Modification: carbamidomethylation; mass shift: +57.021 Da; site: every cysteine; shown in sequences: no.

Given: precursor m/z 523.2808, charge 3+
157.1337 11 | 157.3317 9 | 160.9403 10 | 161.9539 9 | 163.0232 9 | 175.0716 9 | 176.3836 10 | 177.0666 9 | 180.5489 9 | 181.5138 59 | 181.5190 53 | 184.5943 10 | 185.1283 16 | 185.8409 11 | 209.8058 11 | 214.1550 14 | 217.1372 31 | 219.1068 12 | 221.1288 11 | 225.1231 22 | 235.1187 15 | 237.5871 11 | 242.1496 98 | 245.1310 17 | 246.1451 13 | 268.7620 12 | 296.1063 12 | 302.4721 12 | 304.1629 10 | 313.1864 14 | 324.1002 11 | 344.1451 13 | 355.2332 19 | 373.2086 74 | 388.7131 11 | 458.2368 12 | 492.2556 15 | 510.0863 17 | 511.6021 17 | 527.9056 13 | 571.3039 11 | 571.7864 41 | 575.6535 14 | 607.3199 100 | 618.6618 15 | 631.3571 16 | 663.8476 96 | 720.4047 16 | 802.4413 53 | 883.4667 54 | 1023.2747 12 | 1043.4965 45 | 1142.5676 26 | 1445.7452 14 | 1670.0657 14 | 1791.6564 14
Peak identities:
| m/z | ion |
|---|---|
| 373.2086 | y3 +PEK |
| 607.3199 | y5 +PH |
| 304.1629 | y5++ |
| 720.4047 | y6 +L |
| 883.4667 | y7 +Y |
| 1043.4965 | y8 +C |
| 1142.5676 | y9 +V |
| 571.7864 | y9++ |
| 663.8476 | y11++ +LA |
| 242.1496 | b2 +LQ |
| 355.2332 | b3 +L |
| 492.2556 | y4-H2O |
| 225.1231 | b2-NH3 |
| 214.1550 | a2 |
| 157.1337 | int LA-CO |
| 185.1283 | int LA |
| 235.1187 | int PH |
| 296.1063 | int CY-CO |
| 313.1864 | int QLA |
| 324.1002 | int CY |
Top hit: LQLAVCYLPHPEK
Est. probability: 99%
Error: -1.4 ppm; Bond coverage: 8 of 12; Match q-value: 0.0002; Protein match: Protein phosphatase (CHLRE_06g257850v5, A0A2K3DMI8); Species: Chlamydomonas reinhardtii; Neutral mass: 1566.821 Da; Order not shown by the fragments: L1-Q2, P9-H10, P11-K13

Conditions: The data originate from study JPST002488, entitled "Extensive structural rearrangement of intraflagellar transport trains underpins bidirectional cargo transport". The sample originates from Chlamydomonas reinhardtii. Experimental condition: strain: CC-4422 (dhc1b-3, mt+); genotype: dhc1b-3 temperature-sensitive dynein-2 heavy chain mutant; material: cilia; treatment: 34 °C for 10 hours, in situ DSSO cross-linking; medium: Tris-acetate-phosphate (TAP); extract: DSSO cross-linked peptides, size exclusion chromatography fraction; fraction: SEC C4. The protease here was trypsin. Instrument for these spectra: Orbitrap Eclipse.